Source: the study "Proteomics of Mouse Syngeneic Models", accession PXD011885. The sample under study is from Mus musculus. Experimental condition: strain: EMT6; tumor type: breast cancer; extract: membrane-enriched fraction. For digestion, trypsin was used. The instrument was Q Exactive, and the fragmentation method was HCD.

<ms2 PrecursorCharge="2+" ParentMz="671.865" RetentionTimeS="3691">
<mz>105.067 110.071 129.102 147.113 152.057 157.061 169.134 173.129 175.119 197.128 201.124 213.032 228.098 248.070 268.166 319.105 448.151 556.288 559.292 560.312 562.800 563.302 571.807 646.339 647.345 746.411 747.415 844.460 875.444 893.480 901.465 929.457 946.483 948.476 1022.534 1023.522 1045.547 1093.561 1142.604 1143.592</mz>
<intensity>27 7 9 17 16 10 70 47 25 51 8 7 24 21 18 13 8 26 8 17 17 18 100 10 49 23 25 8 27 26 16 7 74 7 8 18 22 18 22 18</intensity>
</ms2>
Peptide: SLPVATQEQLEK, 99%
Mods: none; Calculated monoisotopic mass: 1341.7140 Da; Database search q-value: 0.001; Organism: Mus musculus; Neutral mass: 1341.715 Da; Order taken from the database: S1-L2, T6-Q7, E8-E11
Assignments: 129.10: y1-H2O, 147.11: y1, 173.13: a2, 201.12: b2, 268.17: internal PVA, 562.80: y10-H2O^2, 563.30: y10-H2O^2 13C, 571.81: y10^2, 646.34: y5, 875.44: y7, 929.46: y8-NH3, 946.48: y8, 1045.55: y9, 1142.60: y10
Further peaks fit a co-eluting peptide: SC(cam)AEFVSGSQLR (2+), giving 175.12: y1, 248.07: b2, 319.11: b3, 448.15: b4, 560.31: y5, 647.35: y6, 746.41: y7, 893.48: y8, 1093.56: y10